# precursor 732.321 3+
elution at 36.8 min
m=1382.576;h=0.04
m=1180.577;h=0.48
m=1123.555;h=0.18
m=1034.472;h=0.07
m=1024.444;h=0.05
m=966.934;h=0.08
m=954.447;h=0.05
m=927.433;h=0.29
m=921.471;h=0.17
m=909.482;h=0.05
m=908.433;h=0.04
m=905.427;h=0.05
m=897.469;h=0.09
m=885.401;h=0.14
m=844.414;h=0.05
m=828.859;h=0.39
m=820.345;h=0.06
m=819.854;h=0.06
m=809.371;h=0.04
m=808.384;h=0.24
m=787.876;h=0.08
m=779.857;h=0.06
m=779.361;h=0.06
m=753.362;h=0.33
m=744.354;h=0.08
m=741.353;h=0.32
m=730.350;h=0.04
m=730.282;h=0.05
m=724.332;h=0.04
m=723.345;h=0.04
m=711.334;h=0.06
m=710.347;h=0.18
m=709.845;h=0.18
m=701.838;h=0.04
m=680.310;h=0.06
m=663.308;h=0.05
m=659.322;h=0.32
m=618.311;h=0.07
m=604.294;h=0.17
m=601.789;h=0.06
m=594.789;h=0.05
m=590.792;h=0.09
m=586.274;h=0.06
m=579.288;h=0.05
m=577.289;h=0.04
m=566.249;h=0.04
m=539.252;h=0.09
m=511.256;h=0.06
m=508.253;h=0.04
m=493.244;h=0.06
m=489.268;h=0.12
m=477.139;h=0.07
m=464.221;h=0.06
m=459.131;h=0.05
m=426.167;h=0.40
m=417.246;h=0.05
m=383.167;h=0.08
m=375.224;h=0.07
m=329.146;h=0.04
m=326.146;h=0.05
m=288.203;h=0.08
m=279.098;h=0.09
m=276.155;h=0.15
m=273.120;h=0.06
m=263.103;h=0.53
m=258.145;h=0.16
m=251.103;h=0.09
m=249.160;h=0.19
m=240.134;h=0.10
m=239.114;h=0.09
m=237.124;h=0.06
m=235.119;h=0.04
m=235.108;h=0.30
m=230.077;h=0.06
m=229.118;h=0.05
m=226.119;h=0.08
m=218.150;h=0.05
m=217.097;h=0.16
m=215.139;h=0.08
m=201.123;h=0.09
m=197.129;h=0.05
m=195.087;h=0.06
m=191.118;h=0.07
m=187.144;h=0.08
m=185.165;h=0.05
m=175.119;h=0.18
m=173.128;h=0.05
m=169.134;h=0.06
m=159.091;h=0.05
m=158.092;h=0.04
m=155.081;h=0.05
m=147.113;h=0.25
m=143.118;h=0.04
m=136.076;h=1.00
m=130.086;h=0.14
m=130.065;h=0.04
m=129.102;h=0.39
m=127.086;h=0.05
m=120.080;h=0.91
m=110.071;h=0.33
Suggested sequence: FDYIC[Trioxidation]STHGPVWHDNVEK
Confidence: very likely, 90%
Modified residues: trioxidation on C5; Matched intensity: 73%; Bond coverage: 16 of 17
Labelled peaks: y1 147.113; y2 276.155; y3 375.224; y4 489.268; y5 604.294; y6 741.353; y7 927.433; y7^2 464.221; y9 1123.555; y10 1180.577; y10^2 590.792; y11^2 659.322; y12^2 709.845; y13^2 753.362; y14^2 828.859; y15^2 885.401; y16^2 966.934; y17^2 1024.444; b2 263.103; b3 426.167; b4 539.252; y1-H2O 129.102; y1-NH3 130.086; y2-H2O 258.145; y6-H2O 723.345; y6-NH3 724.332; y13-H2O^2 744.354; y14-H2O^2 819.854; y14-NH3^2 820.345; a2 235.108; a4 511.256; int GP-CO 127.086; int GP 155.081; int PV-CO 169.134; int HG 195.087; int PV 197.129; int VE-CO 201.123; int VE 229.118; int DN 230.077; int TH 239.114; int DY-CO 251.103; int DY 279.098; int STH 326.146; int DNV 329.146; int STHG 383.167; int C[Trioxidation]STH 477.139; immonium H 110.071; immonium F 120.080; immonium Y 136.076; immonium W 159.091; y12^2 iso1 710.347

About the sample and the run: Organism of origin: Prevotella intermedia ATCC 25611 = DSM 20706. The digesting enzyme was trypsin. Source instrument: Orbitrap Fusion Lumos.